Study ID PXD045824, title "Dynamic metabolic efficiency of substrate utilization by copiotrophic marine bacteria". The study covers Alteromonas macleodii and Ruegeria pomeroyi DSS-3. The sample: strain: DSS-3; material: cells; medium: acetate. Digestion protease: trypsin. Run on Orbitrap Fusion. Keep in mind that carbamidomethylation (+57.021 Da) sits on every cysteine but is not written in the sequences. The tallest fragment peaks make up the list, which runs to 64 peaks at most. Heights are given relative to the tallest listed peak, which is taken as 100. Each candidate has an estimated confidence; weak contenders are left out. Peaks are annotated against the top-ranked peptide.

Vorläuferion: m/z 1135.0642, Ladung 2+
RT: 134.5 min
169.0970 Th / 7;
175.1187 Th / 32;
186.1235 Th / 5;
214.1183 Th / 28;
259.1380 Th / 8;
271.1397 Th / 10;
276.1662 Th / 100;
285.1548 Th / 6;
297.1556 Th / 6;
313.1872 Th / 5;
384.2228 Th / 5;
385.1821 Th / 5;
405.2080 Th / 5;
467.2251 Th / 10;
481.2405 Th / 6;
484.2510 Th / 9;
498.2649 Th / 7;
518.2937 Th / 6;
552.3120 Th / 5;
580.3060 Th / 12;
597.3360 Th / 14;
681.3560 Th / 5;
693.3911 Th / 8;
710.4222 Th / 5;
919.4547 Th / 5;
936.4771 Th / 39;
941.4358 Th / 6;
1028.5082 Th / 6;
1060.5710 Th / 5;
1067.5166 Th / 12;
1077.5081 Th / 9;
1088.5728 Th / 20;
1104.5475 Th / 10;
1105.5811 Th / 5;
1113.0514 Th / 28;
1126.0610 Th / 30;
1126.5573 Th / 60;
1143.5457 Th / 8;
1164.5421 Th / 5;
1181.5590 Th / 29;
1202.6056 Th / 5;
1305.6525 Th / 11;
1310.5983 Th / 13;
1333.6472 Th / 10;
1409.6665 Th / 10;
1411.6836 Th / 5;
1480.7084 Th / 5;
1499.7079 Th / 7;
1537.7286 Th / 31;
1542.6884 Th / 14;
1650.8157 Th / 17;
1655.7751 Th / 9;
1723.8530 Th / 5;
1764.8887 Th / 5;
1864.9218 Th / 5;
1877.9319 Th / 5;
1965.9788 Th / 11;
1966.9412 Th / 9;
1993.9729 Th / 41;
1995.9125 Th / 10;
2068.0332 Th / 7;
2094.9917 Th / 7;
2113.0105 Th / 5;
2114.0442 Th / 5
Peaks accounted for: none
Top candidate: no reliable match
Precursor neutral mass: 2268.114 Da